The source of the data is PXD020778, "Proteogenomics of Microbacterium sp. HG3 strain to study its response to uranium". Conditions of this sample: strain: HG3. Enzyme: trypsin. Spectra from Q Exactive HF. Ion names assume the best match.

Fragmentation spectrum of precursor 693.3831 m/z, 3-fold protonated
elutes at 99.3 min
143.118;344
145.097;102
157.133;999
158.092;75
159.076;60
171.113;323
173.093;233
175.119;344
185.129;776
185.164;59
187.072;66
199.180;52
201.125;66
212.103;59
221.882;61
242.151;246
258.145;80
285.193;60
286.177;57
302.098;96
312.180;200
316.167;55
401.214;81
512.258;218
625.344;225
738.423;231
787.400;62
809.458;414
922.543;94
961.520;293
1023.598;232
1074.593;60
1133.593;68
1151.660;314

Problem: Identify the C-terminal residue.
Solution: R, arginine.

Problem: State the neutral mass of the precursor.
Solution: With 1.00728 as the proton mass, (m/z − 1.00728) × 3 = 2077.127 Da.

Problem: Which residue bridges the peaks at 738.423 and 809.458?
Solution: Subtraction gives 71.035, which matches the residue mass of alanine (A) (71.037).

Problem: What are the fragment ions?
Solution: 175.119 y1 +R | 312.180 y2 +H | 512.258 y4 +AE | 625.344 y5 +L | 738.423 y6 +L | 809.458 y7 +A | 922.543 y8 +I | 1023.598 y9 +T | 1151.660 y10 +Q | 185.129 b2 +AL | 158.092 y1-NH3 | 157.133 a2 | 143.118 int LG-CO | 159.076 int SA | 171.113 int LG | 187.072 int AD | 242.151 int IQ | 258.145 int LGS | 286.177 int TIA | 302.098 int DAD

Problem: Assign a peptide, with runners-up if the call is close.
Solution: ALLGSADADIQTIALLAEHR (prob. 0.99)

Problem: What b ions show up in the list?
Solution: b2.

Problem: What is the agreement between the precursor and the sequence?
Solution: theoretical_mz=693.3795; error=+5.1 ppm.